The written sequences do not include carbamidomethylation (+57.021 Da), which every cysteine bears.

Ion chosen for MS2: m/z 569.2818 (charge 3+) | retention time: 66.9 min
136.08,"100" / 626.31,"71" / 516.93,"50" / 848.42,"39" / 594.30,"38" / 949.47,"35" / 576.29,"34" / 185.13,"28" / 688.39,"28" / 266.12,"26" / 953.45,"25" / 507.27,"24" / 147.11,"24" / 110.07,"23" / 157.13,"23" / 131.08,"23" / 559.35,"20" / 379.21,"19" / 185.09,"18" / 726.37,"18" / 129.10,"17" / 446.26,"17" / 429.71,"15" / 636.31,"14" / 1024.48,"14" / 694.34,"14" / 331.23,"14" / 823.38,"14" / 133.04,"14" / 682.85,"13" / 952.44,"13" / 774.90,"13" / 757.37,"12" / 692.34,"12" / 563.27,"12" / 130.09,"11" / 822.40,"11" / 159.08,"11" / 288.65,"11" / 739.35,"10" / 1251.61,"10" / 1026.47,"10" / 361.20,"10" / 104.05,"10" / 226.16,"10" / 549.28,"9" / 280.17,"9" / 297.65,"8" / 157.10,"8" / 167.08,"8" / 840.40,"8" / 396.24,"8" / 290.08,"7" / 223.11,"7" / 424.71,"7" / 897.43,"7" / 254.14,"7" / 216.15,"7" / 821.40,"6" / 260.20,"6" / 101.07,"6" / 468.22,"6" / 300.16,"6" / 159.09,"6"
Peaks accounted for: 101.07 is Imm-Q | 110.07 is Imm-H | 129.10 is y1-H2O+ | 130.09 is y1-NH3+ | 133.04 is Imm-C(cam) | 136.08 is Imm-Y | 147.11 is y1+ | 157.13 is int AL-CO | 185.13 is int AL | 254.14 is b4++ | 260.20 is y2+ | 266.12 is b2+ | 288.65 is b5-H2O++ | 290.08 is int CE | 297.65 is b5++ | 300.16 is int IDA | 331.23 is y3+ | 361.20 is b3-H2O+ | 379.21 is b3+ | 424.71 is y7++ | 429.71 is b7++ | 446.26 is y4+ | 507.27 is b4+ | 559.35 is y5+ | 563.27 is parent-H2O+++ | 576.29 is b5-H2O+ | 594.30 is b5+ | 688.39 is y6+ | 739.35 is b6-H2O+ | 757.37 is b6+ | 840.40 is b7-H2O+ | 848.42 is y7+ | 949.47 is y8+
Potential peptides: {"HQIQSYTCEIDALK": 0.99}
Modified residues: only the fixed ones | Molecular formula: C73H116N20O25S | Calculated monoisotopic mass: 1704.8141 Da | Precursor mass error: +5.5 ppm | Share of listed intensity explained: 59% | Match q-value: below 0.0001 | Source protein: Desmin (Des, P31001) | Location: 325-338 | Precursor neutral mass: 1704.824 Da | Order not shown by the fragments: H1-Q2
Further peaks fit a co-eluting peptide: SAPSIPKENFSCLTR (3+, m/z 569.62): 159.08 is b2+ | 549.28 is y4+ | 636.31 is y5+ | 897.43 is y7+ | 1026.47 is y8+ | 1251.61 is y10+

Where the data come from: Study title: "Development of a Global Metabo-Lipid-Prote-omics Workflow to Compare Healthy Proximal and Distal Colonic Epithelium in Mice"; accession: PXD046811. The analysed material came from Mus musculus. Experimental condition: genotype: wild type; health: healthy. Peptides were produced with trypsin as the protease. Note that the data were acquired on Q Exactive HF-X with HCD fragmentation.